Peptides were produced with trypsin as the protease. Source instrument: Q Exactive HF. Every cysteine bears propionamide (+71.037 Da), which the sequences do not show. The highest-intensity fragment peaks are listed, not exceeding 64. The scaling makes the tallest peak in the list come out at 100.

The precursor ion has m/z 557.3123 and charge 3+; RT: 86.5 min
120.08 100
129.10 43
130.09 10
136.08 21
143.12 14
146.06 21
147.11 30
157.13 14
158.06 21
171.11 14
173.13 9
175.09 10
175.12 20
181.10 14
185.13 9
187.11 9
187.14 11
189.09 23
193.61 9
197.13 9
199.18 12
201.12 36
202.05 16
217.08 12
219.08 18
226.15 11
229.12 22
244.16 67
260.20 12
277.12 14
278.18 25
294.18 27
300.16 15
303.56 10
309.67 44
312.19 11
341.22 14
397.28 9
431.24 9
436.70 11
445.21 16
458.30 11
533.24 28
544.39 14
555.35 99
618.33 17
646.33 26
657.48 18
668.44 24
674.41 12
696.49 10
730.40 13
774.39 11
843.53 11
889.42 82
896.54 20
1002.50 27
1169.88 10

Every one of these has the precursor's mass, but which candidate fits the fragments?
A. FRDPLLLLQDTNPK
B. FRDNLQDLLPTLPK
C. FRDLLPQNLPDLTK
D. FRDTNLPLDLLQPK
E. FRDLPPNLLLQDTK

B fits best.

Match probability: 99%
Fragment matches: 147.11 = y1 | 244.16 = y2 | 458.30 = y4 | 555.35 = y5 | 278.18 = y5²⁺ | 668.44 = y6 | 896.54 = y8 | 533.24 = b4 | 646.33 = b5 | 774.39 = b6 | 889.42 = b7 | 445.21 = b7²⁺ | 1002.50 = b8 | 129.10 = y1-H2O | 130.09 = y1-NH3 | 226.15 = y2-H2O | 436.70 = b7-NH3²⁺ | 618.33 = a5 | 201.12 = internal DL-CO | 229.12 = internal DL | 294.18 = internal LPT-H2O | 312.19 = internal LPT | 120.08 = immonium F